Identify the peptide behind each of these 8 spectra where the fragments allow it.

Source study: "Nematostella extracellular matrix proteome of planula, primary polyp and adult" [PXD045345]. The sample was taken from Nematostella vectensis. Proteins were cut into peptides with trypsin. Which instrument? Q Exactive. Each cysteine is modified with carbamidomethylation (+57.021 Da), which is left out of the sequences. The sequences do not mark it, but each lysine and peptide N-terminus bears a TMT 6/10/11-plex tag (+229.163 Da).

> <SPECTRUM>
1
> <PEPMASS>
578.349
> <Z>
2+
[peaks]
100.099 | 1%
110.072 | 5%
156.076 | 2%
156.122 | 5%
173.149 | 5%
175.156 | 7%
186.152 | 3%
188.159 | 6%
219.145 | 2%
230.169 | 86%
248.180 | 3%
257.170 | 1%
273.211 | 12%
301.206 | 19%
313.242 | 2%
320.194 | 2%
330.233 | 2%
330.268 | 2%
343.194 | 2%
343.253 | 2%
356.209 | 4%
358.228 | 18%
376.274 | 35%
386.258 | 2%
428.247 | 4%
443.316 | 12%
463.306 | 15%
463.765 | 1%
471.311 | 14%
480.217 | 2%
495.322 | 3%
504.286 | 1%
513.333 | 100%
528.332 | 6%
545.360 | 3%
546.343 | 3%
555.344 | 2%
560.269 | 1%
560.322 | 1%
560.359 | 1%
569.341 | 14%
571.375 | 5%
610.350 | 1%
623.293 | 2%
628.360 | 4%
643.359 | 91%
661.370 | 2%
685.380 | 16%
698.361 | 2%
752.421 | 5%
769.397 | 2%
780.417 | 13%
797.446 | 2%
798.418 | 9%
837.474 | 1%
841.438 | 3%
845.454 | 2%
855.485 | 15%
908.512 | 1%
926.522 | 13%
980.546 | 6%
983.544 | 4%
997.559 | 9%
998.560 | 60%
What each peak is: imm. H at 110.072, intact tag at 230.169, a1 at 273.211, b1 at 301.206, a2 at 330.233, y4²⁺ at 343.194, b2 at 358.228, y1 at 376.274, y6²⁺ at 428.247, a3 at 443.316, b3 at 471.311, y2-H2O at 495.322, y2 at 513.333, b4 at 528.332, precursor-H2O²⁺ at 569.341, y3-H2O at 610.350, y3 at 628.360, b5 at 643.359, y4 at 685.380, a6 at 752.421, b6 at 780.417, y6-H2O at 837.474, y6 at 855.485
Possible peptides:
#1 AGIGDHK, 0.99
Mods: only the fixed ones | Molecular formula: C45[13C]8H88N12[15N]2O14 | From protein: LamG-like jellyroll fold domain-containing protein (NEMVEDRAFT_v1g243708, A7S999) | Protein's organism: Nematostella vectensis | Neutral mass: 1154.683 Da | Order not fixed by the main ion series: none

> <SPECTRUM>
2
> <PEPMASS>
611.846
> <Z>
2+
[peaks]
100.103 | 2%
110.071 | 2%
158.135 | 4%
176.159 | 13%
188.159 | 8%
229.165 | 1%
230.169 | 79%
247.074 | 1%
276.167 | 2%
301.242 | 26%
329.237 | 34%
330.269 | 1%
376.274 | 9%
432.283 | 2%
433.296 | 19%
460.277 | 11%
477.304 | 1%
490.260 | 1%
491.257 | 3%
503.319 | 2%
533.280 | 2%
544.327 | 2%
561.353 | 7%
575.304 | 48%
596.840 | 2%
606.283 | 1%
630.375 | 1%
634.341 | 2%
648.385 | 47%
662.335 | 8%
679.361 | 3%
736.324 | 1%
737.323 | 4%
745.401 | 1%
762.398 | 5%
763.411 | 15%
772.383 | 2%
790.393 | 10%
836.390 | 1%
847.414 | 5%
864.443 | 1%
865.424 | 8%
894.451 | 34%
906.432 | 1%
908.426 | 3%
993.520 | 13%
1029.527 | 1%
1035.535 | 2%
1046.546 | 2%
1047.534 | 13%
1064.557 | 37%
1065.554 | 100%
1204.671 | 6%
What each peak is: intact tag at 230.169, internal-MD at 247.074, a1 at 301.242, b1 at 329.237, y1 at 376.274, a2 at 432.283, y2 at 433.296, b2 at 460.277, y3-NH3 at 544.327, y3 at 561.353, b3 at 575.304, y4-H2O at 630.375, a4 at 634.341, y4 at 648.385, b4 at 662.335, y5-H2O at 745.401, a5 at 762.398, y5 at 763.411, b5-H2O at 772.383, b5 at 790.393, b6 at 847.414, y6 at 894.451
Possible peptides:
#1 VMDSQGK, 0.99
Mods: only the fixed ones | Molecular formula: C46[13C]8H93N11[15N]2O16S | From protein: Calponin-homology (CH) domain-containing protein (NEMVEDRAFT_v1g239614, A7RNL3) | Protein's organism: Nematostella vectensis | Neutral mass: 1221.677 Da | Order not fixed by the main ion series: none

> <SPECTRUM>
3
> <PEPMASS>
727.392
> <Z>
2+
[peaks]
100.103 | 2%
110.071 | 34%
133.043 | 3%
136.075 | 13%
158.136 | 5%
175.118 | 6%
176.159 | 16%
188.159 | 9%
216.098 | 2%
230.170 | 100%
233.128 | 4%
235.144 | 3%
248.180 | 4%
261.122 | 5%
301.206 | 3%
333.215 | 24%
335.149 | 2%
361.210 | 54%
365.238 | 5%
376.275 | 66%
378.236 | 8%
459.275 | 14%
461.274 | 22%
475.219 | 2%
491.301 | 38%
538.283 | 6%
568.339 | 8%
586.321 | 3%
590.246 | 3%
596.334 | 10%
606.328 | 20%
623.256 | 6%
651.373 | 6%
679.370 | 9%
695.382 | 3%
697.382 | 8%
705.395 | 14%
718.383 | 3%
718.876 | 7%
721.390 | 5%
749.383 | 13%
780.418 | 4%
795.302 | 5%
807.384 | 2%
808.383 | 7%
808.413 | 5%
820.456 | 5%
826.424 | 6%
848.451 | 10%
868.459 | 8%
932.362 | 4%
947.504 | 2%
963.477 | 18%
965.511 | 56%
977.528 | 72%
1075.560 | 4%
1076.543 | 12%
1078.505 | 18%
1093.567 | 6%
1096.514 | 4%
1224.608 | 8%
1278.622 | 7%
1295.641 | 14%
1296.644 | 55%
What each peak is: imm. Y at 136.075, intact tag at 230.170, internal-PY-CO at 233.128, internal-PY at 261.122, a1 at 333.215, b1 at 361.210, y1 at 376.275, a2 at 461.274, internal-PYVD at 475.219, y2 at 491.301, y7-H2O²⁺ at 538.283, b3 at 586.321, internal-PYVDD at 590.246, y3 at 606.328, y4 at 705.395, precursor-H2O²⁺ at 718.383, precursor-NH3²⁺ at 718.876, a4 at 721.390, b4 at 749.383, a5 at 820.456, b5 at 848.451, y5 at 868.459, y6-H2O at 947.504, b6 at 963.477, y6 at 965.511, y7-H2O at 1075.560, y7-NH3 at 1076.543, b7 at 1078.505, y7 at 1093.567
Possible peptides:
#1 MQPYVDDK, 0.99
Mods: only the fixed ones | Molecular formula: C59[13C]8H106N12[15N]2O19S | From protein: EF-hand domain-containing protein (NEMVEDRAFT_v1g153193, A8DV03) | Protein's organism: Nematostella vectensis | Neutral mass: 1452.769 Da | Order not fixed by the main ion series: none

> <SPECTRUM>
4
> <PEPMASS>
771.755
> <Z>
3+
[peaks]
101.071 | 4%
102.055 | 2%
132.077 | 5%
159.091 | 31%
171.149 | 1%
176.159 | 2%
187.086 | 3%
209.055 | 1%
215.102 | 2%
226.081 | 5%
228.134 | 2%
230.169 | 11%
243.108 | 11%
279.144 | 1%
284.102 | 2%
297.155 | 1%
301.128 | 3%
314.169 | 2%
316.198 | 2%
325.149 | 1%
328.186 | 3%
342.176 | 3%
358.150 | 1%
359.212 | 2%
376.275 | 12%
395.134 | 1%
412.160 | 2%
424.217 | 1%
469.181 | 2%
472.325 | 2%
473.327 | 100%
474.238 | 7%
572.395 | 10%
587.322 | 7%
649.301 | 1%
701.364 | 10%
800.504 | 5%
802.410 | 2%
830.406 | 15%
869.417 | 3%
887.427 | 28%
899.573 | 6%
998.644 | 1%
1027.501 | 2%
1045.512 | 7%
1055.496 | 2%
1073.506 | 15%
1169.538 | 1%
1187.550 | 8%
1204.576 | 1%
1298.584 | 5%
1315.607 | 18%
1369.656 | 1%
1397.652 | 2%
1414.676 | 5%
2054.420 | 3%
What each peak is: imm. Q at 101.071, imm. E at 102.055, imm. W at 159.091, internal-VD at 215.102, internal-IN at 228.134, intact tag at 230.169, internal-NQ at 243.108, internal-WN at 301.128, internal-VVD at 314.169, internal-VDL at 328.186, internal-NQV at 342.176, internal-GWN at 358.150, b1 at 359.212, y1 at 376.275, y2 at 473.327, b2 at 474.238, y3 at 572.395, b3 at 587.322, b4 at 701.364, y5 at 800.504, a5 at 802.410, b5 at 830.406, b6-H2O at 869.417, b6 at 887.427, y6 at 899.573, y7 at 998.644, a7 at 1045.512, b7-H2O at 1055.496, b7 at 1073.506, b8-H2O at 1169.538, b8 at 1187.550, b9-NH3 at 1298.584, b9 at 1315.607, b10-NH3 at 1397.652, b10 at 1414.676
Possible peptides:
#1 EDINEGWNQVVDLVPK, 0.99
Mods: only the fixed ones | Molecular formula: C98[13C]8H167N23[15N]2O32 | From protein: Alpha-actinin (alpha-actinin, I2G9C5) | Protein's organism: Nematostella vectensis | Neutral mass: 2312.243 Da | Order not fixed by the main ion series: D12-L13

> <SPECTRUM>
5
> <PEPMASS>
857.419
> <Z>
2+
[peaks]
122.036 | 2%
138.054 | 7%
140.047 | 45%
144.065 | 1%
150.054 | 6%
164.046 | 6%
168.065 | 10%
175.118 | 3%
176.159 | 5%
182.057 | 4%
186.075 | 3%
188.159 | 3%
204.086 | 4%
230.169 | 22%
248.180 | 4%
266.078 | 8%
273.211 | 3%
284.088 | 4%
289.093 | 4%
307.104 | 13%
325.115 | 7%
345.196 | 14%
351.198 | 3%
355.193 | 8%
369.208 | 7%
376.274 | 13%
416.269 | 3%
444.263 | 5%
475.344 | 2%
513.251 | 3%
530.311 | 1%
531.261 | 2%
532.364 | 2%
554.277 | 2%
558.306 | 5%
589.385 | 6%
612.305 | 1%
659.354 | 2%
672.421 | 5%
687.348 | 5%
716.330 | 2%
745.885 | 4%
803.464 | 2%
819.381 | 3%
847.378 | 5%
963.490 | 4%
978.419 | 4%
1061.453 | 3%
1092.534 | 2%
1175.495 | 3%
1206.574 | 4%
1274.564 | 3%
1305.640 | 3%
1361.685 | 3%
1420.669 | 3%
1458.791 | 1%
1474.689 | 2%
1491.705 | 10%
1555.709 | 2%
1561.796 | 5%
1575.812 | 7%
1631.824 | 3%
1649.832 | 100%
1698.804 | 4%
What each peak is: intact tag at 230.169, b1 at 345.196, y1 at 376.274, a2 at 416.269, b2 at 444.263, y2 at 475.344, a3 at 530.311, y3 at 532.364, b3 at 558.306, y4 at 589.385, a4 at 659.354, y5-CH4SO at 672.421, b4 at 687.348, y6-CH4SO at 803.464, a5 at 819.381, b5 at 847.378, y7-CH4SO at 963.490, b6 at 978.419, b7-CH4SO at 1061.453, y8-CH4SO at 1092.534, b9-CH4SO at 1175.495, y9-CH4SO at 1206.574, b10-CH4SO at 1274.564, y10-CH4SO at 1305.640
Possible peptides:
#1 DVNECMM[+15.9949]GGVK, 0.95
Mods: oxidation on M7 | Molecular formula: C64[13C]8H122N16[15N]2O23S3 | From protein: Uncharacterized protein (NEMVEDRAFT_v1g163197, A7RVK5) | Protein's organism: Nematostella vectensis | Neutral mass: 1712.823 Da | Order not fixed by the main ion series: none

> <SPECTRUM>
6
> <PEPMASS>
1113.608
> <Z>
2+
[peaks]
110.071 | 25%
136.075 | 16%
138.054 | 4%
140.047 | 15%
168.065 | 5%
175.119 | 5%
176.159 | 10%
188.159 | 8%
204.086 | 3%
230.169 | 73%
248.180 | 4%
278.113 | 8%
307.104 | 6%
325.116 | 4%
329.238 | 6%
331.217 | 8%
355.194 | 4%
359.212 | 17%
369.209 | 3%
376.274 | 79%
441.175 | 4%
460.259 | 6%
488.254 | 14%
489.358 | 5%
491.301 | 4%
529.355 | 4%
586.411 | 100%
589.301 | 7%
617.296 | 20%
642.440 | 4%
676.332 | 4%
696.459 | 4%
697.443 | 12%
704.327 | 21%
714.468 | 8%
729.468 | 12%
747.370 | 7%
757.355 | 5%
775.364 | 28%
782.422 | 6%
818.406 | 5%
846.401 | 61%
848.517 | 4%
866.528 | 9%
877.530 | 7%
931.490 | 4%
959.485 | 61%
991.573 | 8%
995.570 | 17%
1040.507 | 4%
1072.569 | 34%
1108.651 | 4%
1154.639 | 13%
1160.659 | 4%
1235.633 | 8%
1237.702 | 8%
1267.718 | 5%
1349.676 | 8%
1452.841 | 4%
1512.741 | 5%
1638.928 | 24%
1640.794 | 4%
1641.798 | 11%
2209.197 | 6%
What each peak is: imm. Y at 136.075, intact tag at 230.169, internal-YN at 278.113, a1 at 331.217, b1 at 359.212, y1 at 376.274, internal-YNY at 441.175, a2 at 460.259, b2 at 488.254, y2 at 489.358, y3 at 586.411, a3 at 589.301, b3 at 617.296, a4 at 676.332, y4-H2O at 696.459, y4-NH3 at 697.443, b4 at 704.327, y4 at 714.468, a5 at 747.370, b5-H2O at 757.355, b5 at 775.364, a6 at 818.406, b6 at 846.401, y5 at 877.530, a7 at 931.490, b7 at 959.485, y6 at 991.573, b8 at 1072.569, y7 at 1154.639, b9 at 1235.633, y8 at 1267.718, b10 at 1349.676, b11 at 1512.741, b12 at 1640.794
Possible peptides:
#1 EEESAALIYNYQPIK, 0.99
Mods: only the fixed ones | Molecular formula: C96[13C]8H162N20[15N]2O31 | From protein: folate gamma-glutamyl hydrolase (NEMVEDRAFT_v1g182128, A7RUK5) | Protein's organism: Nematostella vectensis | Neutral mass: 2225.201 Da | Order not fixed by the main ion series: none

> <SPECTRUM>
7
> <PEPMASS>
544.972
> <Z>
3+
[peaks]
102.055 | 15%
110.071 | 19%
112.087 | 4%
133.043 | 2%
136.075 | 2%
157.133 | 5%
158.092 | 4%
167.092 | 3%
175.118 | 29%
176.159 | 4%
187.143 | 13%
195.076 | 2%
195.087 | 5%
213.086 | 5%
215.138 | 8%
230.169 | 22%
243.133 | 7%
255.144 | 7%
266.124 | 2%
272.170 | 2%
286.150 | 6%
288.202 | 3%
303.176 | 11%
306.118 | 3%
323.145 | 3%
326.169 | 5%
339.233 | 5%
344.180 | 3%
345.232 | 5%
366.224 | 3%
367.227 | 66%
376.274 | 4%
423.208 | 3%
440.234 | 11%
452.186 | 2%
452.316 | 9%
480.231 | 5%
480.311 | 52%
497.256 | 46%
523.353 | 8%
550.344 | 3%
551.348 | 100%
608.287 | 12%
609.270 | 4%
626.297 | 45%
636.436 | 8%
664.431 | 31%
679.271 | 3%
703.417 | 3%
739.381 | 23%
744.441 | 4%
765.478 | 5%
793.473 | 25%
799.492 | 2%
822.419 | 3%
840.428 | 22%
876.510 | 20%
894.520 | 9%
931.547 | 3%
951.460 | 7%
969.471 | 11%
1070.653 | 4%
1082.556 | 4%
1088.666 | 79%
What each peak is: imm. E at 102.055, imm. H at 110.071, imm. R-NH3 at 112.087, y1-NH3 at 158.092, internal-GH-CO at 167.092, y1 at 175.118, internal-TL-CO at 187.143, internal-GH at 195.087, internal-TL at 215.138, intact tag at 230.169, internal-LE at 243.133, internal-HQ at 266.124, y2-NH3 at 286.150, y2 at 303.176, internal-GHQ at 323.145, internal-LET-H2O at 326.169, a1 at 339.233, internal-LET at 344.180, b1 at 367.227, y3-NH3 at 423.208, y3 at 440.234, internal-EGHQ at 452.186, a2 at 452.316, y4-NH3 at 480.231, b2 at 480.311, y4 at 497.256, a3 at 523.353, b3 at 551.348, y5-H2O at 608.287, y5-NH3 at 609.270, y5 at 626.297, a4 at 636.436, b4 at 664.431, y6 at 739.381, a5 at 765.478, b5 at 793.473, y7-H2O at 822.419, y7 at 840.428, b6-H2O at 876.510, b6 at 894.520, y8-H2O at 951.460, y8 at 969.471, y9 at 1082.556
Possible peptides:
#1 HIALETLEGHQR, 0.99
Mods: only the fixed ones | Molecular formula: C68[13C]4H118N21[15N]O21 | From protein: Band 7 domain-containing protein (NEMVEDRAFT_v1g160746, A7RMZ4) | Protein's organism: Nematostella vectensis | Neutral mass: 1631.894 Da | Order not fixed by the main ion series: none

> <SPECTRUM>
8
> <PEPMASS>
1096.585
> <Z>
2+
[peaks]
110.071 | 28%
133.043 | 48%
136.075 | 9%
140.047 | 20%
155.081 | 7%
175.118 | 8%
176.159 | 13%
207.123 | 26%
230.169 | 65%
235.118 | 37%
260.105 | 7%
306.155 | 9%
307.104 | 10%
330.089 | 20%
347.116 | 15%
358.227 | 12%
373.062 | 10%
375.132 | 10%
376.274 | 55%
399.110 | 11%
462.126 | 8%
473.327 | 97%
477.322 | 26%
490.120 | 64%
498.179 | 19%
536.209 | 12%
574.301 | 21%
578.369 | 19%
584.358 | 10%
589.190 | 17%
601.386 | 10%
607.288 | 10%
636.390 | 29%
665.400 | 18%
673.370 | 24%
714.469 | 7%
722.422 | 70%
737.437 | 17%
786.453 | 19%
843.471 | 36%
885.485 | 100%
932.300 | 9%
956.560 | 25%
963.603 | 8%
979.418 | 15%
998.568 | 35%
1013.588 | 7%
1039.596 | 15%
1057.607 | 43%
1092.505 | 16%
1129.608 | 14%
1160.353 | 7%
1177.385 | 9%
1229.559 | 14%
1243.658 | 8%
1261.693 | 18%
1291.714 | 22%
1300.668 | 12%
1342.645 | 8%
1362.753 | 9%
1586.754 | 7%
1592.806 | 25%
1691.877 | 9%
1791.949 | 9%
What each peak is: imm. H at 110.071, imm. Y at 136.075, intact tag at 230.169, y1 at 376.274, b3 at 607.288, y3 at 636.390, y4 at 737.437, y6 at 963.603, b6 at 979.418, b7 at 1092.505, b8 at 1229.559, b9 at 1342.645
Possible peptides:
#1 DFDENELHLITPYK, 0.80
#2 DFDENELHLITYPK, 0.05
Two adjacent residues could be the other way round.
Neutral mass: 2191.155 Da